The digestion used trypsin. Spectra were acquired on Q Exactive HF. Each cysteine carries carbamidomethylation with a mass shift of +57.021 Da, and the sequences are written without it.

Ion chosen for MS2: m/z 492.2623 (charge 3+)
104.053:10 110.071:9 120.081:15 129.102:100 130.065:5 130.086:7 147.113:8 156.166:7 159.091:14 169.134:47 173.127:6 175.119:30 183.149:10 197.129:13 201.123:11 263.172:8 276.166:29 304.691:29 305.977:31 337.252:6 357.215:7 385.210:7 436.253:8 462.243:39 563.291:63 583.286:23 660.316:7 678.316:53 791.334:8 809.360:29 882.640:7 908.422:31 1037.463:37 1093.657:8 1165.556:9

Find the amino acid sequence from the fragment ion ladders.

Precursor neutral mass is 1473.765 Da (m/z 492.2623, charge state 3+).

In the y series, reading runs from the C-terminus and begins at water plus a proton (19.018):
y1 175.119: +156.101 = R
y2 276.166: +101.047 = T
y3 462.243: +186.077 = W
y4 563.291: +101.048 = T
y5 678.316: +115.025 = D
y6 809.360: +131.044 = M
y7 908.422: +99.062 = V
y8 1037.463: +129.041 = E
y9 1165.556: +128.093 = K
Between the last y ion and the whole peptide (MH+): 309.22 = a gap, left open

That gives [gap 309.22]KEVMDTWTR; these steps do not settle the rest.

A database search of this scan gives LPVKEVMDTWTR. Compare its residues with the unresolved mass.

309.22: LPV, 309.205 by calculation
Total: 1473.765 Da calculated, 1473.765 Da from the precursor.

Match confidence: 0.99
Fragment matches:
175.12: y1
276.17: y2
462.24: y3
563.29: y4
678.32: y5
809.36: y6
908.42: y7
1037.46: y8
1165.56: y9
583.29: y9++
660.32: y5-H2O
183.15: a2
169.13: internal PV-CO
197.13: internal PV
104.05: Imm-M
159.09: Imm-W